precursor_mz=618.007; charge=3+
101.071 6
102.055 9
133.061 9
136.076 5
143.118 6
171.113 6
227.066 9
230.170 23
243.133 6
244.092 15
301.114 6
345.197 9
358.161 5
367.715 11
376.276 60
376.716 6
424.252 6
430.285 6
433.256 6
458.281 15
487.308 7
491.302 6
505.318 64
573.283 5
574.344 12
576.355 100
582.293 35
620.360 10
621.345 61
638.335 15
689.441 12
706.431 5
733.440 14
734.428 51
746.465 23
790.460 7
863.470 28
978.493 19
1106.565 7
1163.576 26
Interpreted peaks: 101.071 imm. Q, 102.055 imm. E, 136.076 imm. Y, 143.118 internal-GL-CO, 171.113 internal-GL, 230.170 whole tag, 243.133 internal-LE, 244.092 internal-DQ, 301.114 internal-DQG, 345.197 b1, 358.161 internal-LED, 376.276 y1, 430.285 a2, 458.281 b2, 487.308 y2-H2O, 505.318 y2, 576.355 y3, 621.345 b3, 689.441 y4, 706.431 a4, 734.428 b4, 746.465 y5, 863.470 b5, 978.493 b6, 1106.565 b7, 1163.576 b8
Matches:
1. [+229.1629]-DLYLEDQGLAEK[+229.1629] 0.99
Calculated monoisotopic mass: 1851.0031 Da | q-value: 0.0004 | Measured neutral mass: 1850.999 Da | Order not fixed by the main ion series: none

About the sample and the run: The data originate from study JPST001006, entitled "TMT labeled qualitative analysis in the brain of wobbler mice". The sample is from Mus musculus. Recorded for this sample: material: brain; tmt mix: wobbler and wild type; fraction: 5. Digestion of the proteins employed trypsin. What were the spectra measured on? Q Exactive.